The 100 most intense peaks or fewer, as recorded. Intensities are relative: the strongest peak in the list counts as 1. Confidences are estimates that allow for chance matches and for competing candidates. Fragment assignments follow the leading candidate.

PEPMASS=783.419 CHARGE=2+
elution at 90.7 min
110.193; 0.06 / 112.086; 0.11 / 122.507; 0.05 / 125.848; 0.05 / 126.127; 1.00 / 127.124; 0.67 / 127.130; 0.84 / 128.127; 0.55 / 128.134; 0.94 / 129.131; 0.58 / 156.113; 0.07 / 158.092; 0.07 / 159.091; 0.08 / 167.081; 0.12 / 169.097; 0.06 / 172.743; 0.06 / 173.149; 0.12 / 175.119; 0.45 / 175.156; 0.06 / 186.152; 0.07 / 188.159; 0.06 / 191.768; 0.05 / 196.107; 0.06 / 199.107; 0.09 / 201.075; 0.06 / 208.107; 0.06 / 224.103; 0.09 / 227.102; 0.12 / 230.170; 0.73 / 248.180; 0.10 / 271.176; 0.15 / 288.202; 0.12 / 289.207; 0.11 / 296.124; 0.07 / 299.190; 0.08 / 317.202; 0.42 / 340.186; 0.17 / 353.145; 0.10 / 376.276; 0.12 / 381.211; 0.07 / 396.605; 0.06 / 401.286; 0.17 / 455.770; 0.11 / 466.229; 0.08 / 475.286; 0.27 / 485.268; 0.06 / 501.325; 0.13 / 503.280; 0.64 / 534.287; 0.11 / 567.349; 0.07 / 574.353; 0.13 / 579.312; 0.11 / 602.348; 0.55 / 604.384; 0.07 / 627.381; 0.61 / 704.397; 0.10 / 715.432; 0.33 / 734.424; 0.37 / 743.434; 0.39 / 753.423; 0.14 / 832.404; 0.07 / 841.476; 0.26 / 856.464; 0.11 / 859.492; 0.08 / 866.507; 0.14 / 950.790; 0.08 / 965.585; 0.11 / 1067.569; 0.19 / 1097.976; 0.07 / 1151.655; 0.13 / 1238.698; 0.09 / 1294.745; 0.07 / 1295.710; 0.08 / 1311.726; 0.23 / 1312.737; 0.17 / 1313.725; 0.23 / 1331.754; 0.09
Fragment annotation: 175.119 (y1) | 288.202 (y2) | 401.286 (y3) | 627.381 (y5) | 317.202 (b1) | 503.280 (b2) | 602.348 (b3) | 715.432 (b4) | 158.092 (y1-NH3) | 271.176 (y2-NH3) | 753.423 (y7-H3PO4) | 866.507 (y8-H3PO4) | 1151.655 (y10-H3PO4) | 485.268 (b2-H2O) | 841.476 (b6-H3PO4) | 1067.569 (b8-H3PO4) | 475.286 (a2) | 574.353 (a3) | 734.424 (p-H3PO4++) | 199.107 (int. PE-CO) | 227.102 (int. PE) | 340.186 (int. PEI) | 112.086 (R-NH3 immonium) | 159.091 (W immonium) | 230.170 (intact tag) | 126.127 (tag reporter) | 127.124 (tag reporter) | 127.130 (tag reporter) | 128.127 (tag reporter) | 128.134 (tag reporter) | 129.131 (tag reporter)
Top candidate: [TMT6plex]-SWVIGS[Phospho]PEILR, 99%
Elemental formula: C66[13C]4H114N16[15N]O21P; Bond coverage: 8 of 10; Residues the ladder does not order: G5-S6, P7-E8

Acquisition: Organism(s): Homo sapiens. Recorded for this sample: strain: HuCCT1; material: biliary tract cancer cells; extract: IMAC phosphopeptide enrichment. enzyme=trypsin. Acquired on Q Exactive.